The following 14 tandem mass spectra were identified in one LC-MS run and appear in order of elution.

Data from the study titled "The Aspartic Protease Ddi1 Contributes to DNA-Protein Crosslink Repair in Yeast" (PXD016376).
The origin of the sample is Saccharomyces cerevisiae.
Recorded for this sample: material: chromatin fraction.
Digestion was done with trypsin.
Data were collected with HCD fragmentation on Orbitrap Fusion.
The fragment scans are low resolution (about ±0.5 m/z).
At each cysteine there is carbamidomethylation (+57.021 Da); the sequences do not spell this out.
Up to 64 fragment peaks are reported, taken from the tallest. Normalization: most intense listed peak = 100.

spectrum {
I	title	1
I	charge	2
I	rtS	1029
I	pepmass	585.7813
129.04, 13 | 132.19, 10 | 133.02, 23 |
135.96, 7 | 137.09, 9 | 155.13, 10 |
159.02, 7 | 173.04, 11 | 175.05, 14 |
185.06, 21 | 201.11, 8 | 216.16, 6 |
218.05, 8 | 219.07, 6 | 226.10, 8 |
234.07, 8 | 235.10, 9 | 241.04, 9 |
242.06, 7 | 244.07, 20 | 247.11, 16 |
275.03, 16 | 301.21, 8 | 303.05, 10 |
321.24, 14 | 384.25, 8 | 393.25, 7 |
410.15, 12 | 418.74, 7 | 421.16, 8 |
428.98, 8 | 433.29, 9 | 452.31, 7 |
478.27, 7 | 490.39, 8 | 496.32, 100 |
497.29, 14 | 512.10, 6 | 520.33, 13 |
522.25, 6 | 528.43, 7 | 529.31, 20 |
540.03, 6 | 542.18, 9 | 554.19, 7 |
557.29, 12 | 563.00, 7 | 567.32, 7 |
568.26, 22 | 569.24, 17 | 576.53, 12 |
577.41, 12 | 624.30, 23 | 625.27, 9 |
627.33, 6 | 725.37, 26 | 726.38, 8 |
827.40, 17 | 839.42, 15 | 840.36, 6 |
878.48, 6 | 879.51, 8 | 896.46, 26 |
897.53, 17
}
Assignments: y1+ +R(+10.01) 185.06, y4+ +PTI 496.32, y5+ +Q 624.30, y6+ +T 725.37, y7+ +N 839.42, y8+ +G 896.46, y10++ +GC 557.29, b3+ +GGC 275.03, y4-H2O+ 478.27, y8-H2O+ 878.48, y8-NH3+ 879.51, a3+ 247.11, y4+ isotope 497.29, y5+ isotope 625.27, y6+ isotope 726.38, y7+ isotope 840.36, y8+ isotope 897.53
Top hit: GGCGNTQPTIR(+10.01) (secure)
Error: -0.5 ppm; Explained intensity: 41%; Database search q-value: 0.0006; Protein match: DNA-directed RNA polymerase II subunit RPB1 (RPO21, P04050); Position in protein: 165-175; Precursor neutral mass: 1169.548 Da; Stretches of unproven order: G2-C3, P8-I10

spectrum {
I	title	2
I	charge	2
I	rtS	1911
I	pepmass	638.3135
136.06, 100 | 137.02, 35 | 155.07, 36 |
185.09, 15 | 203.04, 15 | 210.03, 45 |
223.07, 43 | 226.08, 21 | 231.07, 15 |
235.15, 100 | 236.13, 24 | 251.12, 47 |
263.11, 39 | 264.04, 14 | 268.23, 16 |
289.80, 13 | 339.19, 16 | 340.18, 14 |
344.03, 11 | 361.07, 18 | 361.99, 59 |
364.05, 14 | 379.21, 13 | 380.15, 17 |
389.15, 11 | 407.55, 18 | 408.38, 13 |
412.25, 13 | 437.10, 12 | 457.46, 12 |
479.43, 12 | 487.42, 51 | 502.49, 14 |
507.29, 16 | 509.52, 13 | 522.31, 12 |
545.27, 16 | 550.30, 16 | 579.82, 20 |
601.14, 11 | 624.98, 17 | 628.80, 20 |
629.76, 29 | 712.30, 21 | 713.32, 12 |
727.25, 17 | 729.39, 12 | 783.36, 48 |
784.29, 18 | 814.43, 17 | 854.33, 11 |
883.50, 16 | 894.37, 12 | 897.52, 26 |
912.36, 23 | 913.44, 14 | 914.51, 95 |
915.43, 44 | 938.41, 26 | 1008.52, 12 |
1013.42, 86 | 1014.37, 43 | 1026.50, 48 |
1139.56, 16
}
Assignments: y1+ +K(+8.01) 155.07, y2+ +I 268.23, y6+ 712.30, y7+ +A 783.36, y8+ +E 912.36, y9+ +T 1013.42, y9++ 507.29, b2+ +VY 263.11, b3+ +T 364.05, b9+ 1008.52, y2-NH3+ 251.12, y3-H2O+ 379.21, y3-NH3+ 380.15, y8-H2O+ 894.37, a2+ 235.15, immonium Y 136.06, y6+ isotope 713.32, y7+ isotope 784.29, y8+ isotope 913.44, y9+ isotope 1014.37
Top hit: VYTEAAEDEIK(+8.01) (secure)
Error: +0.2 ppm; Explained intensity: 41%; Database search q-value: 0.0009; Protein match: Serine/threonine-protein kinase SKY1 (SKY1, Q03656); Position in protein: 194-204; Precursor neutral mass: 1274.612 Da; Stretches of unproven order: V1-Y2, A6-E9

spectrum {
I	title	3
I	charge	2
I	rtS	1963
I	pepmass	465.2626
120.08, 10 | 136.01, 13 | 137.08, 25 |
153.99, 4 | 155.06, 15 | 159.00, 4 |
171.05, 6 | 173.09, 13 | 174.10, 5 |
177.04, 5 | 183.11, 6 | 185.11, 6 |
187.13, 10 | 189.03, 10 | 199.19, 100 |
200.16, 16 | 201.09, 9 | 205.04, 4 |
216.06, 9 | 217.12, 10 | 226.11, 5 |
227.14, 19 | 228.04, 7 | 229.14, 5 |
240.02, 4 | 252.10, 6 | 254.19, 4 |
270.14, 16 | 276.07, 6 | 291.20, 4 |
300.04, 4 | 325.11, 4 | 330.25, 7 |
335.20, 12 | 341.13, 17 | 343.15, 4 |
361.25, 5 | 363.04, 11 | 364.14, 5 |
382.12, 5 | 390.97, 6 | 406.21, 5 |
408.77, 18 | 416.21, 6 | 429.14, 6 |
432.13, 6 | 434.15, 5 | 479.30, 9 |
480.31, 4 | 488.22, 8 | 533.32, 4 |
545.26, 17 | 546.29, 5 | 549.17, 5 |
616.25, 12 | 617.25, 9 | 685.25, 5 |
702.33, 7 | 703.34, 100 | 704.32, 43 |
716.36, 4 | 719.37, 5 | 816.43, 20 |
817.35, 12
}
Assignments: y1+ +K(+8.01) 155.06, y2+ +D 270.14, y3+ +A 341.13, y4+ +F 488.22, y5+ +G 545.26, y6+ +A 616.25, y7+ +S 703.34, y8+ +I 816.43, y8++ 408.77, b2+ +II 227.14, y1-H2O+ 137.08, y2-H2O+ 252.10, y7-H2O+ 685.25, a2+ 199.19, immonium F 120.08, y5+ isotope 546.29, y7+ isotope 704.32, y8+ isotope 817.35
Top hit: IISAGFADK(+8.01) (secure)
Error: -0.3 ppm; Explained intensity: 60%; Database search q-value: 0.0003; Protein match: eIF-2-alpha kinase activator GCN1 (GCN1, P33892); Position in protein: 456-464; Precursor neutral mass: 928.511 Da; Stretches of unproven order: none

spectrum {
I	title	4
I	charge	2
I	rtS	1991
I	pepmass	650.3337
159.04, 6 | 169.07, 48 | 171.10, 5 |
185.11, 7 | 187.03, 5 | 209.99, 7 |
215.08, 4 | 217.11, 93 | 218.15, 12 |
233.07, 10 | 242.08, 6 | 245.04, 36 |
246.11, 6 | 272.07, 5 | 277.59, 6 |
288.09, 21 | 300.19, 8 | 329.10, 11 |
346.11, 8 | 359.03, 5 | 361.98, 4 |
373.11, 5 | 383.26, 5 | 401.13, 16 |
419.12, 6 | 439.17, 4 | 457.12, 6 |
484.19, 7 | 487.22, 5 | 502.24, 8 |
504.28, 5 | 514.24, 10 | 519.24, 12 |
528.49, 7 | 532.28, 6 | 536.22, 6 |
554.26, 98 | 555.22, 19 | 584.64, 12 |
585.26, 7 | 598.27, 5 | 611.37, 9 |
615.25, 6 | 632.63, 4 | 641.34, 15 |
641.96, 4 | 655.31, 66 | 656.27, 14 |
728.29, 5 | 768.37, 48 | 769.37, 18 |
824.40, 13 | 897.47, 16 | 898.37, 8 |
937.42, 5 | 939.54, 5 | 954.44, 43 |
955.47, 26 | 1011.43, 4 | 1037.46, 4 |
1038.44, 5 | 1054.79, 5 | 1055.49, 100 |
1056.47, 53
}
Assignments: y1+ +R(+10.01) 185.11, y2+ +G 242.08, y3+ +S 329.10, y4+ +Q 457.12, y5+ +P 554.26, y6+ +T 655.31, y7+ +L 768.37, y8+ +E 897.47, y9+ +G 954.44, y10+ +T 1055.49, b2+ +IM 245.04, b3+ +T 346.11, b5+ +GE 532.28, y4-H2O+ 439.17, y5-H2O+ 536.22, y9-NH3+ 937.42, y10-H2O+ 1037.46, y10-NH3+ 1038.44, y10-H2O++ 519.24, b5-H2O+ 514.24, b7-H2O+ 728.29, a2+ 217.11, a5+ 504.28, p-H2O++ 641.34, y5+ isotope 555.22, y6+ isotope 656.27, y7+ isotope 769.37, y8+ isotope 898.37, y9+ isotope 955.47, y10+ isotope 1056.47
Top hit: IMTGELTPQSGR(+10.01) (secure)
Error: +0.0 ppm; Explained intensity: 72%; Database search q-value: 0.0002; Protein match: ABC transporter ATP-binding protein ARB1 (ARB1, P40024); Position in protein: 440-451; Precursor neutral mass: 1298.653 Da; Stretches of unproven order: I1-M2

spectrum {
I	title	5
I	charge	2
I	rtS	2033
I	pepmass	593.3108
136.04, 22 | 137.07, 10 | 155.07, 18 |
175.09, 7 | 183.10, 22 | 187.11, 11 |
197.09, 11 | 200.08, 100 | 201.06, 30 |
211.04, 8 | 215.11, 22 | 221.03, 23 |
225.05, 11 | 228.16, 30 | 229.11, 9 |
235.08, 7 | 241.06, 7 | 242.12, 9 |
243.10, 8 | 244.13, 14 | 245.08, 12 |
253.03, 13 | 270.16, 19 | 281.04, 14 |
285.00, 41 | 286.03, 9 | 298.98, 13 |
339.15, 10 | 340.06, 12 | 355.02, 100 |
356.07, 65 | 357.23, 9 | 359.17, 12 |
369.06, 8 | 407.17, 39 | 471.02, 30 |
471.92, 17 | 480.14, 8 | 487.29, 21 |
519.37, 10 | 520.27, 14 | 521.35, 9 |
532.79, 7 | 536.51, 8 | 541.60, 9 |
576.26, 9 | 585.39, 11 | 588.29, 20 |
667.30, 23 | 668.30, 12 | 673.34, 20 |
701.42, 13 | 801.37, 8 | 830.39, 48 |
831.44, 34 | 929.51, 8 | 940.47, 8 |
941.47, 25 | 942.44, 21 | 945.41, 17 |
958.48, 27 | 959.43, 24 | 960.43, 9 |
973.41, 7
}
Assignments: y1+ +K(+8.01) 155.07, y2+ +D 270.16, y3+ +H 407.17, y4+ +I 520.27, y5+ +F 667.30, y6+ +Y 830.39, y7+ +Q 958.48, y8++ +L 536.51, b2+ +NL 228.16, y7-H2O+ 940.47, y7-NH3+ 941.47, b2-NH3+ 211.04, b3-NH3+ 339.15, a2+ 200.08, immonium Y 136.04, y5+ isotope 668.30
Top hit: NLQYFIHDK(+8.01) (secure)
Error: +0.1 ppm; Explained intensity: 33%; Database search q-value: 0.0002; Protein match: 5'-3' exoribonuclease 1 (XRN1, P22147); Position in protein: 146-154; Precursor neutral mass: 1184.607 Da; Stretches of unproven order: none

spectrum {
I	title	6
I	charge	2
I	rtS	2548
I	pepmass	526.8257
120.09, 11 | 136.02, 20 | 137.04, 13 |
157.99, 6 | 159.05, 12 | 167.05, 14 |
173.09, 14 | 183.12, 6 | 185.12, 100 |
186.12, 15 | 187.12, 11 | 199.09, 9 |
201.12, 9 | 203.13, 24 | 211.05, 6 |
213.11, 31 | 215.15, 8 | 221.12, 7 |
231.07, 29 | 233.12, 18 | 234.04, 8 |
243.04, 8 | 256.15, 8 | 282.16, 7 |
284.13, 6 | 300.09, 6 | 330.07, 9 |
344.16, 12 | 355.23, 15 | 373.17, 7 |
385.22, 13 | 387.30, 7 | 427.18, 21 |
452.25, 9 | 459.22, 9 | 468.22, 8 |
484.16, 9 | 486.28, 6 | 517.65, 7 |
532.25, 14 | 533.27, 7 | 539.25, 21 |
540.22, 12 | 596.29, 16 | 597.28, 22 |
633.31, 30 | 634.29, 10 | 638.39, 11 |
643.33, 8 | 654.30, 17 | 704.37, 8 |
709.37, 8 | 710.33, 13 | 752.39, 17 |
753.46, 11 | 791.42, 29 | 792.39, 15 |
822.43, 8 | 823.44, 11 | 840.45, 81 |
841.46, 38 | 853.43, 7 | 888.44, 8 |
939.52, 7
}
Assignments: y2+ +TK(+8.01) 256.15, y3+ +V 355.23, y4+ +I 468.22, y6+ +EG 654.30, y8+ +SV 840.45, y9+ +V 939.52, b2+ +LV 213.11, b3+ +S 300.09, y8-H2O+ 822.43, y8-NH3+ 823.44, b3-H2O+ 282.16, a2+ 185.12, y8+ isotope 841.46
Top hit: LVSVEGIVTK(+8.01) (secure)
Error: -0.0 ppm; Explained intensity: 35%; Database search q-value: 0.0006; Protein match: DNA replication licensing factor MCM3 (MCM3, P24279); Position in protein: 179-188; Precursor neutral mass: 1051.637 Da; Stretches of unproven order: E5-G6, T9-K10

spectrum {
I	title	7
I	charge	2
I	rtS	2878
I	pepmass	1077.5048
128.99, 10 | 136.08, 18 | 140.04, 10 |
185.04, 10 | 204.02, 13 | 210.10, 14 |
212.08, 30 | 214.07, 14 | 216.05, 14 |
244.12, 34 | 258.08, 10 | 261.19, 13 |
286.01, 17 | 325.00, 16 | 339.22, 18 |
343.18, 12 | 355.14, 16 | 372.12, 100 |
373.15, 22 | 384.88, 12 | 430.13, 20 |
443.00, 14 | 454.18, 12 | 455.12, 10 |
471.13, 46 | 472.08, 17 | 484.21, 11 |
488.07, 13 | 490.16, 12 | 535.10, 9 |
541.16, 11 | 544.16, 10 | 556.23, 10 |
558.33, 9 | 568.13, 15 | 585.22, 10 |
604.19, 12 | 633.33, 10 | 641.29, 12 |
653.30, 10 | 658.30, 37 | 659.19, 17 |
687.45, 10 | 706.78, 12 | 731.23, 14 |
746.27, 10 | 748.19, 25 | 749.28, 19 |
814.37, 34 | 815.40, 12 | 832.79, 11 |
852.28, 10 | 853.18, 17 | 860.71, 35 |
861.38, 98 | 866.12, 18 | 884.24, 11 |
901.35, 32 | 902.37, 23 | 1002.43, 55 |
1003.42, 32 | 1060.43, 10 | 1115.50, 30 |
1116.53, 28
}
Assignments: y2+ +GK(+8.01) 212.08, y3+ +M 343.18, y4+ +S 430.13, y5+ +N 544.16, y6+ +N 658.30, y8+ +GV 814.37, y9+ +S 901.35, y10+ +T 1002.43, y11+ +L 1115.50, y11++ 558.33, b2+ +NE 244.12, b3+ +Q 372.12, b4+ +V 471.13, b5+ +N 585.22, b6+ +Y 748.19, b3-NH3+ 355.14, b4-NH3+ 454.18, b5-NH3+ 568.13, b6-NH3+ 731.23, a2+ 216.05, immonium Y 136.08, b3+ isotope 373.15, b4+ isotope 472.08, y6+ isotope 659.19, y8+ isotope 815.40, y9+ isotope 902.37, y10+ isotope 1003.42
Top hit: NEQVNYQYLTSGVNNSMGK(+8.01) (secure)
Error: +0.5 ppm; Explained intensity: 55%; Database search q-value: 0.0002; Protein match: NET1-associated nuclear protein 1 (NAN1, Q02931); Position in protein: 465-483; Precursor neutral mass: 2152.995 Da; Stretches of unproven order: N1-E2, Q7-Y8, G12-V13, G18-K19

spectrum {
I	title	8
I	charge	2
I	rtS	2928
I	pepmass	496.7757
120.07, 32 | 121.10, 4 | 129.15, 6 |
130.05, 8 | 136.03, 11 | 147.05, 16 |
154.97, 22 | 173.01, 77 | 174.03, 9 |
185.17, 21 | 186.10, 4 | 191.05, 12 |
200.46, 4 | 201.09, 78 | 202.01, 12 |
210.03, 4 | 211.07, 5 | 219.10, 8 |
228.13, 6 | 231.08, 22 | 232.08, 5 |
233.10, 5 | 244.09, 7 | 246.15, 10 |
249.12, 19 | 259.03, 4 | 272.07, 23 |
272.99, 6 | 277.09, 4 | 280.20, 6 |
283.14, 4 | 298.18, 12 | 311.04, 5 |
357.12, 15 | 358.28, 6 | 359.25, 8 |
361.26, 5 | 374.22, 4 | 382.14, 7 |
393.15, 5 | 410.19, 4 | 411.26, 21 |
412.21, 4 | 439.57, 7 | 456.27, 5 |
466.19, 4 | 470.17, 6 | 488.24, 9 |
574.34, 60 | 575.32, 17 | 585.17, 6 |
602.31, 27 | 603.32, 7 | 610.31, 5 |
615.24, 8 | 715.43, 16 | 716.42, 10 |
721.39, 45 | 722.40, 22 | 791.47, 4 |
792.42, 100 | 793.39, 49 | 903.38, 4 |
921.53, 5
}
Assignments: y1+ +R(+10.01) 185.17, y2+ +L 298.18, y3+ +I 411.26, y4+ +Y 574.34, y5+ +F 721.39, y5++ 361.26, y6+ +A 792.42, y7+ +E 921.53, b2+ +AE 201.09, b3+ +A 272.07, y2-H2O+ 280.20, y3-H2O+ 393.15, y7-H2O+ 903.38, a2+ 173.01, a3+ 244.09, immonium F 120.07, immonium Y 136.03, y3+ isotope 412.21, y4+ isotope 575.32, y5+ isotope 722.40, y6+ isotope 793.39
Top hit: AEAFYILR(+10.01) (secure)
Error: +0.2 ppm; Explained intensity: 63%; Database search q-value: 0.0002; Protein match: Actin-related protein 2/3 complex subunit 4 (ARC19, P33204); Position in protein: 99-106; Precursor neutral mass: 991.537 Da; Stretches of unproven order: none

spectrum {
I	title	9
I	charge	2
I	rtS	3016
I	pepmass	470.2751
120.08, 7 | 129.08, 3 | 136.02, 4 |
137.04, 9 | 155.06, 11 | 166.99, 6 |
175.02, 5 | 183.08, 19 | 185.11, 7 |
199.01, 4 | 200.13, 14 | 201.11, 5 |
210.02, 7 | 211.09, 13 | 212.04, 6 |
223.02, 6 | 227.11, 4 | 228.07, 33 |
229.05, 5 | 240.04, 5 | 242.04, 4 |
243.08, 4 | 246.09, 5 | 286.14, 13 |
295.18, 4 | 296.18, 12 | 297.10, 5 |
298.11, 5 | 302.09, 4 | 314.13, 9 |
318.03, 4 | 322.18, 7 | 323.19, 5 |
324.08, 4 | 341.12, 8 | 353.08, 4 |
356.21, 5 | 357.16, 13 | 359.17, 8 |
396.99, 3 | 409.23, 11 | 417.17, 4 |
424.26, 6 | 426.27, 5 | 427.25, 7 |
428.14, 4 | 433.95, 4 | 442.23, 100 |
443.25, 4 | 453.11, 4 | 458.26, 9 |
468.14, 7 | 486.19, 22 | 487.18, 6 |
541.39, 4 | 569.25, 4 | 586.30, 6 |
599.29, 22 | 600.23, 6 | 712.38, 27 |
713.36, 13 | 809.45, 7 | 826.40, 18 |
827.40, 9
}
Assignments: y1+ +K(+8.01) 155.06, y2+ +M 286.14, y3+ +A 357.16, y4+ +E 486.19, y5+ +L 599.29, y6+ +L 712.38, y7+ +N 826.40, b2+ +LN 228.07, b3+ +L 341.12, y1-H2O+ 137.04, y4-H2O+ 468.14, y7-NH3+ 809.45, b2-H2O+ 210.02, b2-NH3+ 211.09, a2+ 200.13, a4+ 426.27, y4+ isotope 487.18, y5+ isotope 600.23, y6+ isotope 713.36, y7+ isotope 827.40
Top hit: LNLLEAMK(+8.01) (secure)
Error: +0.6 ppm; Explained intensity: 43%; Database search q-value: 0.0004; Protein match: Eisosome protein 1 (EIS1, Q05050); Position in protein: 670-677; Precursor neutral mass: 938.536 Da; Stretches of unproven order: none

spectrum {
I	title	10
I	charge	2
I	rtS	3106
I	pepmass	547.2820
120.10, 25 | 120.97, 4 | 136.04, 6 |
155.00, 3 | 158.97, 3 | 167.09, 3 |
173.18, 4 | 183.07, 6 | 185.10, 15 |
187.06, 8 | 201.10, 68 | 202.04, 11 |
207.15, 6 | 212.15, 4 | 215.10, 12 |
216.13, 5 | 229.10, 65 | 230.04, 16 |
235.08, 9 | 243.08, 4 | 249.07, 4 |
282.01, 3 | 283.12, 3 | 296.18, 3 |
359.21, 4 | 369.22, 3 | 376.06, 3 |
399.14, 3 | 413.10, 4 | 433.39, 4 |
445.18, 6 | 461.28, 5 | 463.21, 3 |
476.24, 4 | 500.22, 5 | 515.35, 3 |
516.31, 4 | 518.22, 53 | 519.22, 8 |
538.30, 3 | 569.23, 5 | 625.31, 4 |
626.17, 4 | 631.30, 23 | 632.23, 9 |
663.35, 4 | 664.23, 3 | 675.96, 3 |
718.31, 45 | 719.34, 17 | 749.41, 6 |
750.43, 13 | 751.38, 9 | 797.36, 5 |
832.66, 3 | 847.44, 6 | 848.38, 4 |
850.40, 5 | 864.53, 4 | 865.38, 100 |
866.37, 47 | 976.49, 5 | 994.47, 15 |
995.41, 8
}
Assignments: y1+ +R(+10.01) 185.10, y3+ +FE 461.28, y4+ +G 518.22, y5+ +I 631.30, y6+ +S 718.31, y7+ +F 865.38, y8+ +E 994.47, b2+ +VE 229.10, b3+ +F 376.06, b4+ +S 463.21, y1-H2O+ 167.09, y2-H2O+ 296.18, y4-H2O+ 500.22, y7-H2O+ 847.44, y8-H2O+ 976.49, b4-H2O+ 445.18, a2+ 201.10, p-H2O++ 538.30, immonium F 120.10, y4+ isotope 519.22, y5+ isotope 632.23, y6+ isotope 719.34, y7+ isotope 866.37, y8+ isotope 995.41
Top hit: VEFSIGFER(+10.01) (secure)
Error: +1.4 ppm; Explained intensity: 72%; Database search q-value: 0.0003; Protein match: Leucine--tRNA ligase, cytoplasmic (CDC60, P26637); Position in protein: 83-91; Precursor neutral mass: 1092.549 Da; Stretches of unproven order: F7-E8

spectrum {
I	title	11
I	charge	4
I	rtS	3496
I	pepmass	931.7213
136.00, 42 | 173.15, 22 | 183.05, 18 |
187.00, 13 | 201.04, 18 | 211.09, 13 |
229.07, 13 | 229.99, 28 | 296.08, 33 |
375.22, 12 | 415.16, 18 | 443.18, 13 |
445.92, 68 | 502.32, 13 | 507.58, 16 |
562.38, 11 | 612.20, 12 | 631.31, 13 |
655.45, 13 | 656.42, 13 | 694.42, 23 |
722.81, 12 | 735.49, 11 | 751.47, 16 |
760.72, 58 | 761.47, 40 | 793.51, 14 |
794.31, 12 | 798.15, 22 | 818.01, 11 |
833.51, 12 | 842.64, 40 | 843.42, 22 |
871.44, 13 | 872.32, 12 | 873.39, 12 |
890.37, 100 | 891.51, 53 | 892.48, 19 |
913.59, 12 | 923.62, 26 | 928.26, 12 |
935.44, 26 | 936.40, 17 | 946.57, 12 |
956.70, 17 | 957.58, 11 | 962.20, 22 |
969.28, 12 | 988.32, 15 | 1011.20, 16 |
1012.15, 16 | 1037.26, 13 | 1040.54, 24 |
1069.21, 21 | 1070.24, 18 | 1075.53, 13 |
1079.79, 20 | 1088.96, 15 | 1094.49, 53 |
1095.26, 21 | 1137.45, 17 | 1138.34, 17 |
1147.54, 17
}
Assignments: y6+ 793.51, y7+ +P 890.37, y7++ 445.92, y8++ +L 502.32, y10+ +GS 1147.54, y14++ 842.64, y16++ +SV 935.44, y18++ +PL 1040.54, y19++ +G 1069.21, y24+++ 923.62, y25+++ +V 956.70, y28+++ +DQL 1075.53, y30+++ +EG 1137.45, b2+ +IS 201.04, b4+ +LE 443.18, y7-NH3+ 873.39, b2-H2O+ 183.05, b3-H2O+ 296.08, b18-H2O++ 962.20, a2+ 173.15, y29+++ or b10-NH3+ 1094.49, immonium Y 136.00, y7+ isotope 891.51
Top hit: ISLEGDQLVREEGCGPLSVYPLYGSLPPHQQQR selected as M+1 (secure)
Explained intensity: 50%; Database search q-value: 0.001; Protein match: Pre-mRNA-splicing factor ATP-dependent RNA helicase PRP43 (PRP43, P53131); Position in protein: 323-355; Precursor neutral mass: 3722.856 Da (M+1 peak); Stretches of unproven order: I1-S2, D6-L8, R10-C14, P16-L17, S18-V19, Y20-Y23, G24-S25, P28-R33

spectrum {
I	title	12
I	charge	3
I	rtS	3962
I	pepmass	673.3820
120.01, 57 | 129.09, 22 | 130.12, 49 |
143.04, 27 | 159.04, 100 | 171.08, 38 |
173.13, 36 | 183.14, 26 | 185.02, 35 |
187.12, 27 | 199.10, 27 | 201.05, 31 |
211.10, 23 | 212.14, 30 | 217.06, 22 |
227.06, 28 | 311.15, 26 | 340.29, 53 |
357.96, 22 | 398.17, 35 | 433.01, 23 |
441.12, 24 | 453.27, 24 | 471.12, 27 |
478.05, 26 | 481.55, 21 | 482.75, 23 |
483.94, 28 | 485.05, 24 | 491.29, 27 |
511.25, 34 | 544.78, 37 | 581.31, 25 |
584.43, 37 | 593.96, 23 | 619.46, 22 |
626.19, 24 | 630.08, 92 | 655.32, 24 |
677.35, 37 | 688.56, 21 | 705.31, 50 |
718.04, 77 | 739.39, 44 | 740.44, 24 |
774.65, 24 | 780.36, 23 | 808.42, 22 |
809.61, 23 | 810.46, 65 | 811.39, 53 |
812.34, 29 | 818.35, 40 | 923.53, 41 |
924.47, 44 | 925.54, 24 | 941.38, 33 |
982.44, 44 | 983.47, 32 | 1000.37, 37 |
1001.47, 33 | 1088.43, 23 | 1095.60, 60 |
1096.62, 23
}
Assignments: y2+ +GK(+8.01) 212.14, y3+ +V 311.15, y4+ +S 398.17, y5+ +L 511.25, y7+ +NN 739.39, y8+ +A 810.46, y9+ +I 923.53, y16++ 924.47, b2+ +VA 171.08, b8+ 982.44, b9+ +I 1095.60, y9-H2O++ 453.27, b12-H2O++ 688.56, a2+ or b3++ 143.04, immonium F 120.01, immonium W 159.04, y7+ isotope 740.44, b8+ isotope 983.47, b9+ isotope 1096.62
Top hit: VALLFHDWIIANNLSVGK(+8.01) (secure)
Error: +0.1 ppm; Explained intensity: 35%; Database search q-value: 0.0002; Protein match: Pyridoxamine 5'-phosphate oxidase homolog (YPR172W, Q06608); Position in protein: 78-95; Precursor neutral mass: 2017.124 Da; Stretches of unproven order: V1-A2, L3-W8, G17-K18

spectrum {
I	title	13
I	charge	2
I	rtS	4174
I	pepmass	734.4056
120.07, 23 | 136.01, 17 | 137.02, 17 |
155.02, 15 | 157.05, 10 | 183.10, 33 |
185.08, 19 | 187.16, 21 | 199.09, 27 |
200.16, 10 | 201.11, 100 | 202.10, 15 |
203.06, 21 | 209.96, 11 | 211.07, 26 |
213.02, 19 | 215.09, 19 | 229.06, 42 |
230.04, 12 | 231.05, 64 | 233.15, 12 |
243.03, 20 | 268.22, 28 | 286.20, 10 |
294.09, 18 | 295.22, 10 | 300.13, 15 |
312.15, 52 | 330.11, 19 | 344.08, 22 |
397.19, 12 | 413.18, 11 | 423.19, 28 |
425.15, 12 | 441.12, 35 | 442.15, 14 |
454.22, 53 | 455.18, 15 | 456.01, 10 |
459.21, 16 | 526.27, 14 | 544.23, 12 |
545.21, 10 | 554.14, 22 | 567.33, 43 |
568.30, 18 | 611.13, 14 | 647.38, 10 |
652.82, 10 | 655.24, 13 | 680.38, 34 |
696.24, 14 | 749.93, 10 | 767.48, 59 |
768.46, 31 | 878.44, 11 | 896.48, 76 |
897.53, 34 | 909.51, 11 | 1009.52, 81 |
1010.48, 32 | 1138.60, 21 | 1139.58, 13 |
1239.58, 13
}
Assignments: y1+ +K(+8.01) 155.02, y2+ +L 268.22, y3+ +E 397.19, y4+ +G 454.22, y5+ +L 567.33, y6+ +I 680.38, y7+ +S 767.48, y8+ +E 896.48, y9+ +L 1009.52, y10+ +E 1138.60, y11+ +T 1239.58, b2+ +EV 229.06, b3+ +T 330.11, b4+ +E 459.21, y1-H2O+ 137.02, y8-H2O+ 878.44, b2-H2O+ 211.07, b3-H2O+ 312.15, b4-H2O+ 441.12, b5-H2O+ 554.14, a2+ 201.11, a5+ 544.23, b4-H2O+ isotope 442.15, y4+ isotope 455.18, y5+ isotope 568.30, y7+ isotope 768.46, y8+ isotope 897.53, y9+ isotope 1010.48, y10+ isotope 1139.58
Top hit: EVTELESILGELK(+8.01) (secure)
Error: +0.5 ppm; Explained intensity: 61%; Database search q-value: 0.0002; Protein match: Nuclear cap-binding protein complex subunit 1 (STO1, P34160); Position in protein: 609-621; Precursor neutral mass: 1466.797 Da; Stretches of unproven order: E1-V2

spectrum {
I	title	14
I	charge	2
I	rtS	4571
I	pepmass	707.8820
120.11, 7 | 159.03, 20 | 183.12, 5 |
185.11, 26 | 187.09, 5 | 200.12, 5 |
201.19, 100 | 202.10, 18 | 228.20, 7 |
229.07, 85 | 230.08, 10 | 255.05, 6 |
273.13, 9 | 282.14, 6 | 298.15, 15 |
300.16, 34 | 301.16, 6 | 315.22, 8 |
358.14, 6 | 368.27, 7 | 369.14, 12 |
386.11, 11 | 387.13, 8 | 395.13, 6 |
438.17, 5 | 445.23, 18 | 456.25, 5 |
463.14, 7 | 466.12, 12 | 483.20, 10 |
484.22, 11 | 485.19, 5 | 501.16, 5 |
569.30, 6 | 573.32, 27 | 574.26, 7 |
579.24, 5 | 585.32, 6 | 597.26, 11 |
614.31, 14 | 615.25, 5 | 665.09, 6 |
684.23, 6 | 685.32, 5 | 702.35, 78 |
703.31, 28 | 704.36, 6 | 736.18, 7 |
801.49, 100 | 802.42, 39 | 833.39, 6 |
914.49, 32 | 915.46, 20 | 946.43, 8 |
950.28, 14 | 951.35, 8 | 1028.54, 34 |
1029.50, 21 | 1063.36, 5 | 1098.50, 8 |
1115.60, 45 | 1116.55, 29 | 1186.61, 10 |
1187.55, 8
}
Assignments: y1+ +R(+10.01) 185.11, y2+ +L 298.15, y3+ +F 445.23, y4+ +Q 573.32, y5+ +E 702.35, y6+ +V 801.49, y7+ +L 914.49, y8+ +N 1028.54, y9+ +S 1115.60, y10+ +A 1186.61, b2+ +DL 229.07, b3+ +A 300.16, b4+ +S 387.13, b5+ +N 501.16, b6+ +L 614.31, y9-NH3+ 1098.50, b3-H2O+ 282.14, b4-H2O+ 369.14, b5-H2O+ 483.20, b5-NH3+ 484.22, b6-NH3+ 597.26, a2+ 201.19, immonium F 120.11, b5-NH3+ isotope 485.19, y4+ isotope 574.26, b6+ isotope 615.25, y5+ isotope 703.31, y6+ isotope 802.42, y7+ isotope 915.46, y8+ isotope 1029.50, y9+ isotope 1116.55, y10+ isotope 1187.55
Top hit: DLASNLVEQFLR(+10.01) (secure)
Error: +0.2 ppm; Explained intensity: 78%; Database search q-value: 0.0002; Protein match: Importin beta SMX1 (SXM1, Q04175); Position in protein: 575-586; Precursor neutral mass: 1413.749 Da; Stretches of unproven order: D1-L2